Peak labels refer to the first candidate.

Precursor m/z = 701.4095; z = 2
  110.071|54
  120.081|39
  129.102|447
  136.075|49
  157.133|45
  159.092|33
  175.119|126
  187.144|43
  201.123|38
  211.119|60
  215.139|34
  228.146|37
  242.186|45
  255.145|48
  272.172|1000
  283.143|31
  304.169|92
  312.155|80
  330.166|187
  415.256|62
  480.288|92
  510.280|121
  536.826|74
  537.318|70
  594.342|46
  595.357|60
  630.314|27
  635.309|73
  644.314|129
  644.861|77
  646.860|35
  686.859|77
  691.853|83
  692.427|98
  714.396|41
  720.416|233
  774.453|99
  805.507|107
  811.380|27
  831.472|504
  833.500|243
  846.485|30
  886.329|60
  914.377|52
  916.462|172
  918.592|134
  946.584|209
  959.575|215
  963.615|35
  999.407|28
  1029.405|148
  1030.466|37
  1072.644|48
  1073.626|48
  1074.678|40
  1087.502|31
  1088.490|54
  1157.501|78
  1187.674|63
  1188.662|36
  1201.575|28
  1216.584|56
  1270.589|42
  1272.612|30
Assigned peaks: 175.119 -> y1 | 774.453 -> y6 | 831.472 -> y7 | 959.575 -> y8 | 480.288 -> y8 2+ | 1072.644 -> y9 | 536.826 -> y9 2+ | 1187.674 -> y10 | 594.342 -> y10 2+ | 644.861 -> y11 2+ | 215.139 -> b2 | 330.166 -> b3 | 312.155 -> b3-H2O | 187.144 -> a2 | 120.081 -> immonium F
Plausible peptides:
1. ITDIKGPEFLLR [99%]
Elemental formula: C65H108N16O18 | Theoretical neutral mass: 1400.8028 Da | Matched intensity: 26% | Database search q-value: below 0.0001 | Source protein: Transporter, hydrophobe/amphiphile efflux-1 (HAE1) family (Amuc_2042, B2UP81) | Observed mass: 1400.804 Da
Likely also present: ARPGGAPILLKDCYNFDPR/3 at m/z 701.70, with 228.146 -> b2 | 272.172 -> y2 | 510.280 -> b6 | 720.416 -> b8 | 833.500 -> b9 | 914.377 -> y7 | 946.584 -> b10 | 1029.405 -> y8 | 1074.678 -> b11 | 1157.501 -> y9 | 1270.589 -> y10

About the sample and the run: Source organism: Akkermansia muciniphila ATCC BAA-835. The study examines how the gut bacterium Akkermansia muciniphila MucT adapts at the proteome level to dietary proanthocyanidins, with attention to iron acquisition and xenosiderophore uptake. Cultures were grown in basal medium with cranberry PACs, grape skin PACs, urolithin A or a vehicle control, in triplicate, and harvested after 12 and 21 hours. The protein sample was treated with trypsin for digestion. Peptides were fragmented with HCD and the spectra were recorded on Orbitrap Exploris 480.